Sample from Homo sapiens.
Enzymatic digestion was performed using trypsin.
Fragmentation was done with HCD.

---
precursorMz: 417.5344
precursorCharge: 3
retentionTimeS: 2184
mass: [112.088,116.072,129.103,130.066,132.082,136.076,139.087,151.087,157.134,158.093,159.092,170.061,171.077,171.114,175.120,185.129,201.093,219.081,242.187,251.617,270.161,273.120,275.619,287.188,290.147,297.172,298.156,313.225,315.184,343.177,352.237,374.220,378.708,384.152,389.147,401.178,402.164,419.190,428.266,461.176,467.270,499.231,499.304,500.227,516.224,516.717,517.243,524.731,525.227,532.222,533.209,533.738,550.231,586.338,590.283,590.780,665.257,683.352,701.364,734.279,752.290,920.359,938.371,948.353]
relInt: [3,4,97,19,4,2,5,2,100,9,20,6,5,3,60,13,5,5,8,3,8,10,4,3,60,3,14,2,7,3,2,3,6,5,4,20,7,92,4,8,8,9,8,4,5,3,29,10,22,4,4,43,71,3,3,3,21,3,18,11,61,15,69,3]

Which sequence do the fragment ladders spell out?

Charge 3+ and m/z 417.5344 put the neutral mass of the precursor at 1249.581 Da.

y series, C-terminal end first, starting from the mass of water plus a proton (19.018):
y1 175.120: +156.102 = R
y2 290.147: +115.027 = D
y3 419.190: +129.043 = E
y4 550.231: +131.041 = M
y5 665.257: +115.026 = D
y6 752.290: +87.033 = S
y7 938.371: +186.081 = W
Subtracting the last y ion from MH+: 312.22 = possibly R + R

b series from the N-terminal end, starting value H+ (1.007):
b2 185.129: +184.122 = a gap that may be A + L/I (this step gives no order)
b3 313.225: +128.096 = K
b4 499.304: +186.079 = W
b5 586.338: +87.034 = S
b6 701.364: +115.026 = D

From these steps alone: [184.122]KWSDMEDR.

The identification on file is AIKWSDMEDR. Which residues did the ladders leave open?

The gap of 184.122 is AI, calculated 184.121.
Total: 1249.576 Da calculated, 1249.581 Da from the precursor.

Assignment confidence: 99%
Fragment matches: {"112.088": "immonium R-NH3", "157.134": "a2", "158.093": "y1-NH3", "159.092": "immonium W", "175.120": "y1", "185.129": "b2", "201.093": "y3-H2O^2", "242.187": "int(IK)", "273.120": "y2-NH3", "275.619": "y4^2", "287.188": "int(KW-CO)", "290.147": "y2", "313.225": "b3", "315.184": "int(KW)", "389.147": "int(WSD)", "401.178": "y3-H2O", "402.164": "y3-NH3", "419.190": "y3", "428.266": "int(IKW)", "461.176": "y7-NH3^2", "499.304": "b4", "517.243": "int(KWSD)", "524.731": "y8-H2O^2", "525.227": "y8-NH3^2", "532.222": "y4-H2O", "533.209": "y4-NH3", "533.738": "y8^2", "550.231": "y4", "586.338": "b5", "590.283": "y9^2", "590.780": "y9^2+i", "665.257": "y5", "683.352": "b6-H2O", "701.364": "b6", "734.279": "y6-H2O", "752.290": "y6", "920.359": "y7-H2O", "938.371": "y7"}